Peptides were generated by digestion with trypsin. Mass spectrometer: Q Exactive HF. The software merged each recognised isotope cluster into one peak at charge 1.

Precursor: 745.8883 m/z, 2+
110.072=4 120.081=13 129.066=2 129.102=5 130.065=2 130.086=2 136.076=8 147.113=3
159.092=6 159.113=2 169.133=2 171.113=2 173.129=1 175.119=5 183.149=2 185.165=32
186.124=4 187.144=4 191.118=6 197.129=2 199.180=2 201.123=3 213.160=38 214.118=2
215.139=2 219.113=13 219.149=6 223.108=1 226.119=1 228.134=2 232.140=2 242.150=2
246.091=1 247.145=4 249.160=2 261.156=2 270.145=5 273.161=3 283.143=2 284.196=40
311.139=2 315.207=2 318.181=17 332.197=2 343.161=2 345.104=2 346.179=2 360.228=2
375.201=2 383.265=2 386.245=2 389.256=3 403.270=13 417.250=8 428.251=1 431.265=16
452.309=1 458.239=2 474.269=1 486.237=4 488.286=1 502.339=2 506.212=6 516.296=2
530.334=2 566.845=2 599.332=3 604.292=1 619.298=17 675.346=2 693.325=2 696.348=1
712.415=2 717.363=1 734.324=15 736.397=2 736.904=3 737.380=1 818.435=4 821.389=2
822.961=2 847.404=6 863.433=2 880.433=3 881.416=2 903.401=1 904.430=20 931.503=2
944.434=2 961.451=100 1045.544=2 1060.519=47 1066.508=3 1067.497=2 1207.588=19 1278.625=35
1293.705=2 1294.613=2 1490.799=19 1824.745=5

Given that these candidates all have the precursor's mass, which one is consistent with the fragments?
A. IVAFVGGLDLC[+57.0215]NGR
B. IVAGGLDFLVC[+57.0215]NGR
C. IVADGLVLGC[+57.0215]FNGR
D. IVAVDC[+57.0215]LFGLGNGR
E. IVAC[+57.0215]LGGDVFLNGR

IVAFVGGLDLC[+57.0215]NGR, option A. How many b and y ions match? 17 for A, 9 for B, 8 for C, 10 for D and 8 for E.

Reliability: 90%
Assignments: 175.119 (y1), 232.140 (y2), 346.179 (y3), 506.212 (y4), 619.298 (y5), 734.324 (y6), 847.404 (y7), 904.430 (y8), 961.451 (y9), 1060.519 (y10), 1207.588 (y11), 604.292 (y11 2+), 1278.625 (y12), 213.160 (b2), 284.196 (b3), 431.265 (b4), 530.334 (b5), 185.165 (a2), 403.270 (a4), 502.339 (a5), 737.380 (prec-NH3 2+), 171.113 (int VA), 191.118 (int AF-CO), 214.118 (int VGG), 219.113 (int AF), 219.149 (int FV-CO), 228.134 (int GGL), 247.145 (int FV), 318.181 (int VAF), 343.161 (int GGLD), 375.201 (int AFVG), 417.250 (int VAFV), 120.081 (Imm-F)